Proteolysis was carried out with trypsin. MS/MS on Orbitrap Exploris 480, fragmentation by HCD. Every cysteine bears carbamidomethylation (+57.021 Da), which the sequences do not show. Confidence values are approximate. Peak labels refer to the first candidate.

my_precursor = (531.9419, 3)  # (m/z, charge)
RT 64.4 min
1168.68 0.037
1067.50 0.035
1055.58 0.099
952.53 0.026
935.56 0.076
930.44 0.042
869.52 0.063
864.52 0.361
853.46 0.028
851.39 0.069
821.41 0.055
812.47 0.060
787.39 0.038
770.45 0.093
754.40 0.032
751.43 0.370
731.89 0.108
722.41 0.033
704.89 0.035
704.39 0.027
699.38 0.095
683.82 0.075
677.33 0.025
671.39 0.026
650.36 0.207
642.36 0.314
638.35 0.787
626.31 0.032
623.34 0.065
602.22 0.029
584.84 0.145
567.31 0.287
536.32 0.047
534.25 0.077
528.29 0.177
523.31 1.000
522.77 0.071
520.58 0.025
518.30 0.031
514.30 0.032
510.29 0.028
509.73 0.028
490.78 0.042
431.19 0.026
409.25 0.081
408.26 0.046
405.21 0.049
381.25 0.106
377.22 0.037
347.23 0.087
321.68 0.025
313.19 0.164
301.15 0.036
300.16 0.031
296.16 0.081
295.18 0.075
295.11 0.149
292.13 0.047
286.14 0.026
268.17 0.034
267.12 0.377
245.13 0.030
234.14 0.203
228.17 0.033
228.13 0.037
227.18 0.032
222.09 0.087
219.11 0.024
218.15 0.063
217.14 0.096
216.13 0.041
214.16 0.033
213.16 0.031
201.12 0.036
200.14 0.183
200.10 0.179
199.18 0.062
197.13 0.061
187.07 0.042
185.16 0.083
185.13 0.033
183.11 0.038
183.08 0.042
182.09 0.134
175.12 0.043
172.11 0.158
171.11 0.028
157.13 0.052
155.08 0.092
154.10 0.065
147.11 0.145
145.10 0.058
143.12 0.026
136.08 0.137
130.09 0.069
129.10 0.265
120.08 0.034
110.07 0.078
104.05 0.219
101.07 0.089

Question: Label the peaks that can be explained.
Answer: 175.12 [y(1)]; 642.36 [y(5)]; 321.68 [y(5) 2+]; 770.45 [y(6)]; 869.52 [y(7)]; 1055.58 [y(9)]; 528.29 [y(9) 2+]; 1168.68 [y(10)]; 584.84 [y(10) 2+]; 650.36 [y(11) 2+]; 731.89 [y(12) 2+]; 295.11 [b(2)]; 377.22 [y(6)-NH3 2+]; 490.78 [y(8)-H2O 2+]; 267.12 [a(2)]; 286.14 [internal GEV]; 300.16 [internal IGE]; 431.19 [internal MIGE]; 101.07 [imm Q]; 104.05 [imm M]; 136.08 [imm Y]

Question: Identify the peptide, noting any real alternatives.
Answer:
  MYMIGEVKPELQR (99%)
Apparently also in the isolation window: QALIAGYLSK, charge 2, m/z 532.31; its peaks: 147.11 [y(1)]; 200.10 [b(2)]; 234.14 [y(2)]; 313.19 [b(3)]; 347.23 [y(3)]; 510.29 [y(4)]; 567.31 [y(5)]; 638.35 [y(6)]; 751.43 [y(7)]; 864.52 [y(8)]; 935.56 [y(9)]